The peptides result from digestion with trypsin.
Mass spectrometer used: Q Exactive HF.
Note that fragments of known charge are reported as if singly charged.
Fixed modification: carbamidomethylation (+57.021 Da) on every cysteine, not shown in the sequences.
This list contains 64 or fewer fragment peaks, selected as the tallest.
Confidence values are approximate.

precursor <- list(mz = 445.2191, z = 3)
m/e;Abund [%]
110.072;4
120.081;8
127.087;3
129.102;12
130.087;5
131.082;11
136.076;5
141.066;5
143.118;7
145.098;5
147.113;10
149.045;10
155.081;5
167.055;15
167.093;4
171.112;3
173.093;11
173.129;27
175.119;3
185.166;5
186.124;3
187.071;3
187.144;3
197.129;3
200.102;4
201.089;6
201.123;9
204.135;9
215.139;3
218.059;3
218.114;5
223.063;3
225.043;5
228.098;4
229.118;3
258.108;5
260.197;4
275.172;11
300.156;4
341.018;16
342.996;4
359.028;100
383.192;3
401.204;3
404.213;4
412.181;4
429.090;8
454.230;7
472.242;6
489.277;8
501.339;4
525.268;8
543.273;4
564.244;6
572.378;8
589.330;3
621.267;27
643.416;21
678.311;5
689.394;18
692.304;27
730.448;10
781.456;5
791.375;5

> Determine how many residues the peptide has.
Length: 14 residues.

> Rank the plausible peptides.
1. ATLDAAVAGCEAGK | 99%

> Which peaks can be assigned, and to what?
{"147.113": "y1 +K", "204.135": "y2 +G", "275.172": "y3 +A", "404.213": "y4 +E", "564.244": "y5 +C", "621.267": "y6 +G", "692.304": "y7 +A", "791.375": "y8 +V", "173.093": "b2 +AT", "401.204": "b4 +LD", "472.242": "b5 +A", "543.273": "b6 +A", "129.102": "y1-H2O", "130.087": "y1-NH3", "186.124": "y2-H2O", "155.081": "b2-H2O", "383.192": "b4-H2O", "454.230": "b5-H2O", "525.268": "b6-H2O", "145.098": "a2", "258.108": "int(DAA)", "300.156": "int(LDA)"}

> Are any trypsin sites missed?
No.